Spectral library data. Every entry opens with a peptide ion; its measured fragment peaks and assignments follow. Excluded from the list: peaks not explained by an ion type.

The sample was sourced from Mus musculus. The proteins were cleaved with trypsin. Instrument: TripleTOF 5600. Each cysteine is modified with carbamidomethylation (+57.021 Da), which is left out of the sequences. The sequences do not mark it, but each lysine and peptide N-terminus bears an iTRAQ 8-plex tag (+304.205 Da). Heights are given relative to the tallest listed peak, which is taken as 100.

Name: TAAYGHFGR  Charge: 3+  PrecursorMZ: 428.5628
* mz=110.071, abundance=100.0, annotation=H immonium
* mz=112.088, abundance=13.8, annotation=R-NH3 immonium
* mz=136.075, abundance=98.5, annotation=Y immonium
* mz=158.090, abundance=28.7, annotation=y(1)-NH3+
* mz=175.120, abundance=51.9, annotation=y(1)+
* mz=215.115, abundance=13.8, annotation=y(2)-NH3+
* mz=232.139, abundance=39.8, annotation=y(2)+
* mz=358.152, abundance=18.2, annotation=YGH internal
* mz=362.181, abundance=16.4, annotation=y(3)-NH3+
* mz=379.202, abundance=60.9, annotation=y(3)+
* mz=406.259, abundance=47.9, annotation=b(1)+
* mz=449.305, abundance=22.3, annotation=a(2)+
* mz=459.278, abundance=30.3, annotation=b(2)-H2O+
* mz=477.292, abundance=90.6, annotation=b(2)+
* mz=516.270, abundance=52.5, annotation=y(4)+
* mz=548.334, abundance=42.8, annotation=b(3)+
* mz=556.255, abundance=12.9, annotation=y(5)-NH3+
* mz=573.289, abundance=91.5, annotation=y(5)+
* mz=736.361, abundance=29.5, annotation=y(6)+
* mz=807.395, abundance=19.8, annotation=y(7)+
Estimated confidence: 0.99

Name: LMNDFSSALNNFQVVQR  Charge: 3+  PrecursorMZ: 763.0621
* mz=158.091, abundance=10.7, annotation=y(1)-NH3+
* mz=175.119, abundance=42.6, annotation=y(1)+
* mz=228.135, abundance=10.7, annotation=LN internal
* mz=286.150, abundance=13.4, annotation=y(2)-NH3+
* mz=303.177, abundance=16.6, annotation=y(2)+
* mz=390.298, abundance=14.1, annotation=a(1)+
* mz=402.246, abundance=26.5, annotation=y(3)+
* mz=418.293, abundance=100.0, annotation=b(1)+
* mz=501.317, abundance=27.3, annotation=y(4)+
* mz=549.345, abundance=12.4, annotation=b(2)+
* mz=629.368, abundance=32.4, annotation=y(5)+
* mz=663.385, abundance=14.9, annotation=b(3)+
* mz=776.452, abundance=23.1, annotation=y(6)+
* mz=778.398, abundance=75.1, annotation=b(4)+
* mz=890.494, abundance=29.1, annotation=y(7)+
* mz=897.479, abundance=10.2, annotation=a(5)+
* mz=925.487, abundance=19.0, annotation=b(5)+
* mz=987.488, abundance=13.2, annotation=y(8)-NH3+
* mz=994.494, abundance=19.8, annotation=b(6)-H2O+
* mz=1004.534, abundance=46.7, annotation=y(8)+
* mz=1081.522, abundance=25.2, annotation=b(7)-H2O+
* mz=1099.522, abundance=12.2, annotation=b(7)+
* mz=1100.595, abundance=14.0, annotation=y(9)-NH3+
* mz=1170.562, abundance=14.0, annotation=b(8)+
* mz=1188.671, abundance=12.6, annotation=y(10)+
* mz=1283.657, abundance=11.0, annotation=b(9)+
* mz=1345.686, abundance=11.2, annotation=y(12)-NH3+
* mz=1362.696, abundance=12.8, annotation=y(12)+
Estimated confidence: 0.99

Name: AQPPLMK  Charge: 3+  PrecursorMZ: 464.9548
* mz=305.210, abundance=32.4, annotation=whole tag
* mz=376.250, abundance=100.0, annotation=b(1)+
* mz=445.276, abundance=18.9, annotation=y(5)++
* mz=451.315, abundance=38.7, annotation=y(1)+
* mz=487.283, abundance=11.8, annotation=b(2)-NH3+
* mz=504.309, abundance=91.5, annotation=b(2)+
* mz=582.357, abundance=32.7, annotation=y(2)+
* mz=695.439, abundance=13.9, annotation=y(3)+
* mz=792.509, abundance=14.7, annotation=y(4)+
Estimated confidence: 0.99